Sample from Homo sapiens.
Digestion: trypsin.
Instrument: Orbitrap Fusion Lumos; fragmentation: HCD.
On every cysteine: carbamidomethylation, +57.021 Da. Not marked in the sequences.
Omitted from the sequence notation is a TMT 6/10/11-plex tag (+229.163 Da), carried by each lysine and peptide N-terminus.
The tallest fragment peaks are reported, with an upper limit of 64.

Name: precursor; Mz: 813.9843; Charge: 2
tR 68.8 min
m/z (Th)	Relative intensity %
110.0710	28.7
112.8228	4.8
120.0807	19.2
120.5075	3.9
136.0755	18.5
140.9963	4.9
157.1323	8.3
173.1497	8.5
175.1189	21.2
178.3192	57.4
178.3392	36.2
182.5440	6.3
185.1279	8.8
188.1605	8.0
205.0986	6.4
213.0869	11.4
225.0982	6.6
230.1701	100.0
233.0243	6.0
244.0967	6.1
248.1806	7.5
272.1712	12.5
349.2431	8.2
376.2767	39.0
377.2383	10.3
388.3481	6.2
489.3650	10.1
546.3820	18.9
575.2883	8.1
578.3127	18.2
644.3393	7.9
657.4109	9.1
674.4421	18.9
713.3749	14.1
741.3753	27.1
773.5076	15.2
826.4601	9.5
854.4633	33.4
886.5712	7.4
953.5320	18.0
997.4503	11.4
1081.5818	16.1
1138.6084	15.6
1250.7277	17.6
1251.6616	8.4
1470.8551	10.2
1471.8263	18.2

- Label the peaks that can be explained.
  376.2767: y1; 489.3650: y2; 546.3820: y3; 674.4421: y4; 773.5076: y5; 1250.7277: y10; 377.2383: b1; 578.3127: b4; 741.3753: b5; 854.4633: b6; 953.5320: b7; 1081.5818: b8; 1138.6084: b9; 657.4109: y4-NH3; 349.2431: a1; 826.4601: a6; 120.0807: immonium F; 136.0755: immonium Y; 230.1701: intact tag

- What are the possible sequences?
  FGGSYIVQGLK
Match probability: 0.99

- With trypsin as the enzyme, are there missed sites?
  It has none.

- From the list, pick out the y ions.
  y1, y2, y3, y4, y5 and y10.

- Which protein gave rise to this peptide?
  Protein timeless homolog (TIMELESS, Q9UNS1), residues 278 to 288.

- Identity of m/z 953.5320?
  The peak at m/z 953.5320 is the ion b7, which here means the first 7 residues (FGGSYIV), charge 1+.